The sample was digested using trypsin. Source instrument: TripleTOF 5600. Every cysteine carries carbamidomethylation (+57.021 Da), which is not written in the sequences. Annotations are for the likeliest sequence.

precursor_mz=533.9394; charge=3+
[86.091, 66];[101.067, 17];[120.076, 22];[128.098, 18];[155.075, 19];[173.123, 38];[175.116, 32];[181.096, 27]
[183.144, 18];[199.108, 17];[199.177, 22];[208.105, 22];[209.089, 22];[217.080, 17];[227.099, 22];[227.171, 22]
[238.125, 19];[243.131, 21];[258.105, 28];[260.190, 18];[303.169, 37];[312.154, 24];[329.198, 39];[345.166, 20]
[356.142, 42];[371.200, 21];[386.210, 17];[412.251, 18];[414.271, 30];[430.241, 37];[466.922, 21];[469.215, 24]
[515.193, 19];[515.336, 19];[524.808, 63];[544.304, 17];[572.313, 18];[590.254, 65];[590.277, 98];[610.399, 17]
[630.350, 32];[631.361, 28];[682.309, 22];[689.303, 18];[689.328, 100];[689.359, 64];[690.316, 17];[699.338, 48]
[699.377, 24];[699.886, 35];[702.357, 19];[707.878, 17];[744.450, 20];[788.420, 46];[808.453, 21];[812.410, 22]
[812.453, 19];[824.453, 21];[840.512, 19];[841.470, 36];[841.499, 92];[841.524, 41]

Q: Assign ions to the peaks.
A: y1 = 175.12, y3 = 329.20, y4 = 430.24, y5 = 590.28, y6 = 689.33, y7 = 788.42, b7 = 699.34, b8 = 812.41, b7-NH3 = 682.31

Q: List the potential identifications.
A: ALQEGAEIVVCTPGR (0.99)

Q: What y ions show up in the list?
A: y1, y3, y4, y5, y6 and y7.